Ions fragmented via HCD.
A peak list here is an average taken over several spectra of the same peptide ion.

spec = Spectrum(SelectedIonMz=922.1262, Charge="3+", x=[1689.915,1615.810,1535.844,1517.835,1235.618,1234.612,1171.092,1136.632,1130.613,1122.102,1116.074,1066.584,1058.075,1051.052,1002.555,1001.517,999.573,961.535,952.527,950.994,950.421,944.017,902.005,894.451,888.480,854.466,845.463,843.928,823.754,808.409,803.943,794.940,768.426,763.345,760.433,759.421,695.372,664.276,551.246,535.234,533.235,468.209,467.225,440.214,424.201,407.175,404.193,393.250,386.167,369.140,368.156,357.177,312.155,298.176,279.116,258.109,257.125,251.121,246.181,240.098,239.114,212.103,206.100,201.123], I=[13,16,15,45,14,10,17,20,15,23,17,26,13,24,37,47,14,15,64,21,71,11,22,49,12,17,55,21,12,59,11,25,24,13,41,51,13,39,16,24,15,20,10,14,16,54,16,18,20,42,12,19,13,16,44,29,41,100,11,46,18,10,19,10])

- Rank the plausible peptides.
  MFQQEVTITAPNGLHT(+79.97)RPAAQFVK 99%

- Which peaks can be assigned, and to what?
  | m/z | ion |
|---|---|
| 246.181 | y2 |
| 393.250 | y3 |
| 760.433 | y7 |
| 1234.612 | y10 |
| 1615.810 | y14 |
| 808.409 | y14(2+) |
| 843.928 | y15(2+) |
| 894.451 | y16(2+) |
| 950.994 | y17(2+) |
| 1001.517 | y18(2+) |
| 1051.052 | y19(2+) |
| 279.116 | b2 |
| 407.175 | b3 |
| 535.234 | b4 |
| 664.276 | b5 |
| 763.345 | b6 |
| 999.573 | y9-98 |
| 1136.632 | y10-98 |
| 1517.835 | y14-98 |
| 759.421 | y14-98(2+) |
| 794.940 | y15-98(2+) |
| 1689.915 | y16-98 |
| 845.463 | y16-98(2+) |
| 902.005 | y17-98(2+) |
| 952.527 | y18-98(2+) |
| 1066.584 | y20-98(2+) |
| 1130.613 | y21-98(2+) |
| 1171.092 | y21-17(2+) |
| 251.121 | a2 |
| 201.123 | int. VT |
| 212.103 | int. PN |
| 240.098 | int. QE-18 |
| 257.125 | int. QQ |
| 258.109 | int. QE |
| 357.177 | int. QEV |
| 368.156 | int. QQE-18 |
| 386.167 | int. QQE |
| 404.193 | int. FQQ |
| 533.235 | int. FQQE |
| 1235.618 | y10 iso1 |

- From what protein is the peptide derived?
  Phosphocarrier protein HPr (ptsH, P0AA04), residues 1 to 24.

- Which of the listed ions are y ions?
  y2, y3, y7, y10, y14, y15, y16, y17, y18 and y19.